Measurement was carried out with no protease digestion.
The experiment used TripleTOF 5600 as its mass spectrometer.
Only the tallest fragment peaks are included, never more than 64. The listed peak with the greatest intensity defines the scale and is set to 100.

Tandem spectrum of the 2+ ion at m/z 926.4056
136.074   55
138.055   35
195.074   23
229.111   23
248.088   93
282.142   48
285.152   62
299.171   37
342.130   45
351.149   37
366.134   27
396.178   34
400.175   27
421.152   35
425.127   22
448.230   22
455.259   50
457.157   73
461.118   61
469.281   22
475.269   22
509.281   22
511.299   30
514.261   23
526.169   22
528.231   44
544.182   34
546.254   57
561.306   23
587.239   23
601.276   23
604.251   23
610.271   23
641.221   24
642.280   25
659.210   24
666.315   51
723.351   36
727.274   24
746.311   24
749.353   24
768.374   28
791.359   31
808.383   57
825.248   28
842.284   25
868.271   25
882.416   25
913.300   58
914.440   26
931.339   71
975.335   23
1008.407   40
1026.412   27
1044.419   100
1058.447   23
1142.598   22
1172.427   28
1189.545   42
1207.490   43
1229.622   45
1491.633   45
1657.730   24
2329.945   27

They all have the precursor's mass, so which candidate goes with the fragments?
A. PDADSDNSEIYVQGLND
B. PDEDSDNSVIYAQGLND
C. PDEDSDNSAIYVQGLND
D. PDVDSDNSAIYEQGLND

Option C.

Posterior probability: 0.99
Fragment assignments: 136.074 [Y immonium], 195.074 [b2-18], 248.088 [y2], 285.152 [internal VQG], 299.171 [internal QGL], 342.130 [b3], 400.175 [y4-18], 457.157 [b4], 526.169 [b5-18], 528.231 [y5-18], 544.182 [b5], 546.254 [y5], 641.221 [b6-18], 659.210 [b6], 791.359 [y7-17], 808.383 [y7], 842.284 [b8-18], 913.300 [b9-18], 931.339 [b9], 1026.412 [b10-18], 1044.419 [b10], 1207.490 [b11], 1491.633 [b14]